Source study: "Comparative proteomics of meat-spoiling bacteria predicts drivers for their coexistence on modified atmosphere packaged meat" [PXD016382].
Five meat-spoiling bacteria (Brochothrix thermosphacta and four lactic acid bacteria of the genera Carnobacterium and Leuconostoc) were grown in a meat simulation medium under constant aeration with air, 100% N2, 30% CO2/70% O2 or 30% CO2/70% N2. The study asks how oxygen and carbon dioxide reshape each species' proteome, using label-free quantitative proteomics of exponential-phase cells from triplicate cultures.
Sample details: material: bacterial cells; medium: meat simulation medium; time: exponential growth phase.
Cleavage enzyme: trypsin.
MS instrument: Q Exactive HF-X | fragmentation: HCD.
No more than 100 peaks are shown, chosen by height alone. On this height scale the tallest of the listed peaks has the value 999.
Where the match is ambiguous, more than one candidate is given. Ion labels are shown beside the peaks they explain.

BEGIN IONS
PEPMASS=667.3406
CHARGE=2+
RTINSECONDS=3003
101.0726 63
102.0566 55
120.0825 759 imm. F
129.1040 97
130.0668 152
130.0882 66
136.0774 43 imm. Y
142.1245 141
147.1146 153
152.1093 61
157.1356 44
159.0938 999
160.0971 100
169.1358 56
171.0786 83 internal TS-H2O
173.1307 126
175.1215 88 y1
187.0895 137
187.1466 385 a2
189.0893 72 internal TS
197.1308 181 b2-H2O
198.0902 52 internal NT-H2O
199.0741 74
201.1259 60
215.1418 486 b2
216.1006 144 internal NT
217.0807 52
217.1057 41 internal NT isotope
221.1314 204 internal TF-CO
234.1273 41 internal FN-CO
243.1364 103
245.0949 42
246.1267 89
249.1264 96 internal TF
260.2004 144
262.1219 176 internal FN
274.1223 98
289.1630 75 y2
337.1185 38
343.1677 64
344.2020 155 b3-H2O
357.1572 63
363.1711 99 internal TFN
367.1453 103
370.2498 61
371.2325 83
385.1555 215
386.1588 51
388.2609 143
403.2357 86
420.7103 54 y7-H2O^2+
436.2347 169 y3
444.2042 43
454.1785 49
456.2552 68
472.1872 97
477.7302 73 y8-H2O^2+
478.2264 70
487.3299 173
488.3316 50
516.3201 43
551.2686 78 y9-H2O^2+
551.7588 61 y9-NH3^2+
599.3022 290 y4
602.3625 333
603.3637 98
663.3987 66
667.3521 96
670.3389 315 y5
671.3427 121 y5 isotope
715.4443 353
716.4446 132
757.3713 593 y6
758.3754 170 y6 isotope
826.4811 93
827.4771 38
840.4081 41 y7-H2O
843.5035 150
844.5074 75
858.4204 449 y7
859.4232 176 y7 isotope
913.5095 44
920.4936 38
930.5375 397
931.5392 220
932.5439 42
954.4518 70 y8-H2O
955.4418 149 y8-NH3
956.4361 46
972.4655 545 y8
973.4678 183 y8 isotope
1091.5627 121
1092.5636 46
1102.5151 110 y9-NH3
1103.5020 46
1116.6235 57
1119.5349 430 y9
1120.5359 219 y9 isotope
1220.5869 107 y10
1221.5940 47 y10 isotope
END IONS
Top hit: LTFNTSAYFNR
How sure: 0.99
Not ruled out: none found
Elemental formula: C61H88N16O18 | Calculated mass: 1332.6463 Da | Intensity explained: 52% | Backbone bonds with an ion: 10 of 10 | From protein: Nicotinamide phosphoribosyltransferase (KIJ12_02115, A0A9Q3SUI8) | Protein positions: 73-83 | Taxon: Leuconostoc gasicomitatum | Order taken from the database: none
Further peaks fit a co-eluting peptide: ESWSQIDVQLK, 2+, precursor 666.85. Ions: y1 147.1146, y2 260.2004, y3 388.2609, y4 487.3299, y5 602.3625, y6 715.4443, y7 843.5035, y8 930.5375, y9 1116.6235